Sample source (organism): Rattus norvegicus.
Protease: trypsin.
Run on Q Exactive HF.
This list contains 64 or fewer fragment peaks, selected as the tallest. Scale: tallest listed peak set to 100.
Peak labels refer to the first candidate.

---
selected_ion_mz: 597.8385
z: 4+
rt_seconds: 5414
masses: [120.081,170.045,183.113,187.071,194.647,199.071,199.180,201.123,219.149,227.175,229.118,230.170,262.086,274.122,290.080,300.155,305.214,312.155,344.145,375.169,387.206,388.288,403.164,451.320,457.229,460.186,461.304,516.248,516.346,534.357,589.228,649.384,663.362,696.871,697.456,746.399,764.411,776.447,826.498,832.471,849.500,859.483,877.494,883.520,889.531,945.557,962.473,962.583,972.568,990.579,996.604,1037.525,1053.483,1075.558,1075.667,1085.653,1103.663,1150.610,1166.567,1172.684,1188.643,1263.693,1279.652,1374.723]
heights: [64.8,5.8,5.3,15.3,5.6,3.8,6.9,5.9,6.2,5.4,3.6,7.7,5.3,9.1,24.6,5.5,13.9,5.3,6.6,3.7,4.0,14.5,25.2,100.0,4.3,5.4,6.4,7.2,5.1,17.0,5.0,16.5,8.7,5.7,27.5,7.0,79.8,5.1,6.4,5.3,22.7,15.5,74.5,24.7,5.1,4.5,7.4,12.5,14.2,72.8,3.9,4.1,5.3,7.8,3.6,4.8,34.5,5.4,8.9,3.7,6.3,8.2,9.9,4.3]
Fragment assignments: [(120.081, "imm F"), (187.071, "internal-GE"), (199.180, "internal-II-CO"), (201.123, "internal-DI-CO"), (227.175, "internal-II"), (229.118, "internal-DI"), (262.086, "internal-C[Carbamidomethyl]E-CO"), (274.122, "internal-IC[Carbamidomethyl]"), (290.080, "internal-C[Carbamidomethyl]E"), (300.155, "internal-EIG"), (305.214, "cleaved tag"), (344.145, "internal-DDI"), (387.206, "internal-IIC[Carbamidomethyl]"), (403.164, "internal-IC[Carbamidomethyl]E"), (451.320, "y1"), (457.229, "internal-DDII"), (460.186, "internal-C[Carbamidomethyl]EIG"), (516.248, "internal-IIC[Carbamidomethyl]E"), (516.346, "b2-H2O"), (534.357, "b2"), (649.384, "b3"), (663.362, "internal-K[TMTpro]DD"), (696.871, "b9^2"), (697.456, "y3"), (746.399, "b4-H2O"), (764.411, "b4"), (776.447, "internal-K[TMTpro]DDI"), (826.498, "y4"), (849.500, "a5"), (859.483, "b5-H2O"), (877.494, "b5"), (883.520, "y5"), (962.583, "a6"), (972.568, "b6-H2O"), (990.579, "b6"), (996.604, "y6"), (1075.667, "a7"), (1085.653, "b7-H2O"), (1103.663, "b7"), (1263.693, "b8"), (1374.723, "b9-H2O")]
Putative peptide: TK[TMTpro]DDIIIC[Carbamidomethyl]EIGEVFK[TMTpro], very strong, 99%
Mods: a TMTpro tag on K2, carbamidomethylation on C8 and a TMTpro tag on K15; Theoretical neutral mass: 2387.3267 Da; Matched intensity: 85%; Bond coverage: 12 of 14; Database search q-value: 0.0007; Source protein: Sorting and assembly machinery component 50 homolog (Samm50, Q6AXV4); Order not shown by the fragments: T1-K2, V13-F14